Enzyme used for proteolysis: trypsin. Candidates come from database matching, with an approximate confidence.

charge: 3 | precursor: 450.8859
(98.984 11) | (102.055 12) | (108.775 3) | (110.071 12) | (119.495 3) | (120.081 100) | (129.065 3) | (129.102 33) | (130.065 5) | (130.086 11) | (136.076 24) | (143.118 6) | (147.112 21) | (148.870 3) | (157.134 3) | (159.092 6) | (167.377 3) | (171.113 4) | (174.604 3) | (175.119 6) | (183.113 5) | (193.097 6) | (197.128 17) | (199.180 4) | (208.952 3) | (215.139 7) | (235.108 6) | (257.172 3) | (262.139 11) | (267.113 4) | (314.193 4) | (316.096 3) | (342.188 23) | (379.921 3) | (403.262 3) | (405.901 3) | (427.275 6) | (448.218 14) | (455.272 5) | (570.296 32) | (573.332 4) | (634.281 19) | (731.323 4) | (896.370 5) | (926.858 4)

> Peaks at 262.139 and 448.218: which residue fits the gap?
The peaks are 186.079 apart, matching tryptophan (W) with residue mass 186.079.

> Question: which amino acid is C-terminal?
The residue is lysine (K).

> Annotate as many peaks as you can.
imm E = 102.055, imm F = 120.081, y1-H2O = 129.102, y1-NH3 = 130.086, int(GI-CO) = 143.118, y1 = 147.112, imm W = 159.092, int(GI) = 171.113, a2 = 257.172, y2 = 262.139, a3 = 314.193, b3 = 342.188, a4 = 427.275, y3 = 448.218, b4 = 455.272, b5 = 570.296, y5 = 634.281, y7 = 896.370

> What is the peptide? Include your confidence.
RQGIDFGEWDK
How sure: 0.99

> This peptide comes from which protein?
DNA (cytosine-5-)-methyltransferase (E5LAN1, Helicobacter pylori), residues 403 to 413; the same sequence is also encoded elsewhere (other genes: 42).

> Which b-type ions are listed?
b3, b4 and b5.

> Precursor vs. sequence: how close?
The calculated m/z equals 450.8861; accordingly, the error equals -0.4 ppm.

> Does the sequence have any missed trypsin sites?
1, namely after R1.